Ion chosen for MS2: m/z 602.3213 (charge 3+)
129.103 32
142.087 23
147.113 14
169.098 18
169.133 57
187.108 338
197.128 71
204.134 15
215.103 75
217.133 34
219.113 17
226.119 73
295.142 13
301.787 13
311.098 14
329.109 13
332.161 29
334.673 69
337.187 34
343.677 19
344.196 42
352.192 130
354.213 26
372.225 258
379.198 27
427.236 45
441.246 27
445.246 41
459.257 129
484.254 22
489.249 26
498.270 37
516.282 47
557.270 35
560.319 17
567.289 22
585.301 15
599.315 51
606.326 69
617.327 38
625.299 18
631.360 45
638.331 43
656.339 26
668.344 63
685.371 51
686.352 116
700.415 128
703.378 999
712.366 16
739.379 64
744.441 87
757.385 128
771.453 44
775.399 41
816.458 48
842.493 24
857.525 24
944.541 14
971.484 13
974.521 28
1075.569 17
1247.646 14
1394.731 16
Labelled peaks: 147.11 (y1) | 372.23 (y3) | 459.26 (y4) | 606.33 (y5) | 703.38 (y6) | 352.19 (y6++) | 816.46 (y7) | 1075.57 (y10) | 1394.73 (y13) | 215.10 (b2) | 129.10 (y1-H2O) | 354.21 (y3-H2O) | 441.25 (y4-H2O) | 685.37 (y6-H2O) | 686.35 (y6-NH3) | 343.68 (y6-NH3++) | 712.37 (b7-H2O) | 971.48 (b10-H2O) | 187.11 (a2) | 169.13 (internal VP-CO) | 197.13 (internal VP) | 226.12 (internal PQ) | 332.16 (internal PFS) | 344.20 (internal PVF) | 445.25 (internal PVFT) | 516.28 (internal PVFTA) | 557.27 (internal PFSPQ) | 617.33 (internal PVFTAT)
Peptide call: DVPVFTATSAIPFSPQK
Conf.: 99%
Other possibilities: none
Elemental formula: C84H129N19O25; Explained intensity: 68%; Cleavages seen: 9 of 16; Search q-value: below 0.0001; Protein match: Histone deacetylase domain-containing protein (SMACR_07369, A0A8S8ZS87); Position in protein: 1190-1206

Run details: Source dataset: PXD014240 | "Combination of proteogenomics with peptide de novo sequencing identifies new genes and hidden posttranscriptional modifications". organism=Sordaria macrospora. Digestion: trypsin.